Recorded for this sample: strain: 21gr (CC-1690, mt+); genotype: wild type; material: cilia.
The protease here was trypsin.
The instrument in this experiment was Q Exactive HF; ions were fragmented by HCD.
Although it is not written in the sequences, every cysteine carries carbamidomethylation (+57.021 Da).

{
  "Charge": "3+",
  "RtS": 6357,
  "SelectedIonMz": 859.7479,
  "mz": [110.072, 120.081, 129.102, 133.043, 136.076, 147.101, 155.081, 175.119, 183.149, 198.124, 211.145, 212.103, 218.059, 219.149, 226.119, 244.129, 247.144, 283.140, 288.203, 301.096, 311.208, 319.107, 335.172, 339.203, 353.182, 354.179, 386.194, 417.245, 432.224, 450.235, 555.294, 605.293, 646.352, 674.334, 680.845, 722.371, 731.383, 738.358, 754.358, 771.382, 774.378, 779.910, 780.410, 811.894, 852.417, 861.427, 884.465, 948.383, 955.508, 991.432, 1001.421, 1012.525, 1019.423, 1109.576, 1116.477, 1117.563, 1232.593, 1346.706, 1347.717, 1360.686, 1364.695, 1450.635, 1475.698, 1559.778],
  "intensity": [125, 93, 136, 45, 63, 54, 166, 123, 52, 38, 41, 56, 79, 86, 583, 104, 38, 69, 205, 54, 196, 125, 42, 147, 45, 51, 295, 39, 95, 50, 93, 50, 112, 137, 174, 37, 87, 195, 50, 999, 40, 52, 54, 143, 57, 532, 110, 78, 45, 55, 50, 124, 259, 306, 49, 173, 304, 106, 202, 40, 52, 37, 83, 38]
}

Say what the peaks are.
- 175.119: y1
- 288.203: y2
- 417.245: y3
- 674.334: y5
- 771.382: y6
- 386.194: y6++
- 884.465: y7
- 955.508: y8
- 1012.525: y9
- 1109.576: y10
- 555.294: y10++
- 1364.695: y13
- 731.383: y14++
- 779.910: y15++
- 218.059: b2
- 319.107: b3
- 948.383: b8
- 1019.423: b9
- 1116.477: b10
- 754.358: y6-NH3
- 722.371: y14-H2O++
- 301.096: b3-H2O
- 1001.421: b9-H2O
- 1450.635: b14-H2O
- 133.043: a1
- 991.432: a9
- 155.081: PG internal
- 183.149: LP-CO internal
- 211.145: LP internal
- 226.119: PGA internal
- 339.203: PGAL internal
- 353.182: PPGT internal
- 450.235: PPPGT internal
- 110.072: H immonium
- 136.076: Y immonium
- 780.410: y15++ isotope

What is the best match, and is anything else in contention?
1) CGTYSEIHAPPPGTPGALPPCELR (0.99)